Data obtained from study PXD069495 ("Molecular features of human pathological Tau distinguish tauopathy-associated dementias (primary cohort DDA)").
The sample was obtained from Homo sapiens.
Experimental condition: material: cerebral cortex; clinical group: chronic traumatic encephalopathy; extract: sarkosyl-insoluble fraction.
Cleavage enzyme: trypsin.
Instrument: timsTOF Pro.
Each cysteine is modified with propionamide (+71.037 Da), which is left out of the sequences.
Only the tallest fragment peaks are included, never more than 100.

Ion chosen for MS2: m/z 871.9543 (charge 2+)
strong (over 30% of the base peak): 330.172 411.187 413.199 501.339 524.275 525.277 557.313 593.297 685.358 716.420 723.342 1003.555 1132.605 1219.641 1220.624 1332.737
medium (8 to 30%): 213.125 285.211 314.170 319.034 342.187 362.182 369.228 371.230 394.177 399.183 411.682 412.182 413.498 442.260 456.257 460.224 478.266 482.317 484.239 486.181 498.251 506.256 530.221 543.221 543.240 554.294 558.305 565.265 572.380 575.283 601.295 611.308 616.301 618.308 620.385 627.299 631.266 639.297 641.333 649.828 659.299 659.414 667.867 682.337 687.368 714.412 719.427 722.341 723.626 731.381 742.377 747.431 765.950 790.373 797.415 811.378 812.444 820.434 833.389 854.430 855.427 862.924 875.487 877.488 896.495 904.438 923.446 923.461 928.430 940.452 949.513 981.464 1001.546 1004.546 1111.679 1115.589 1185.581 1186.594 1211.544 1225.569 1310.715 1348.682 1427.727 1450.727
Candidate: (-17.03)-QVAELSECIGSALIQK (confident, 99%)
Mass error: +1.2 ppm | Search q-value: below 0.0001 | From protein: Long-chain-fatty-acid--CoA ligase 1 (ACSL1, P33121) | Location: 125-140 | Order not shown by the fragments: Q1-A3, C8-I9, L13-K16
Annotation: internal AEL 314.170; y3-NH3 371.230; b4 411.187; y4 501.339; b5-H2O 506.256; b5 524.275; y5 572.380; b6-H2O 593.297; b6 611.308; y6 659.414; y7 716.420; b7-H2O 722.341; y13 2+ 731.381; y9 1003.555; y10-NH3 1115.589; y10 1132.605; y11 1219.641; y12 1332.737; b14-H2O 1450.727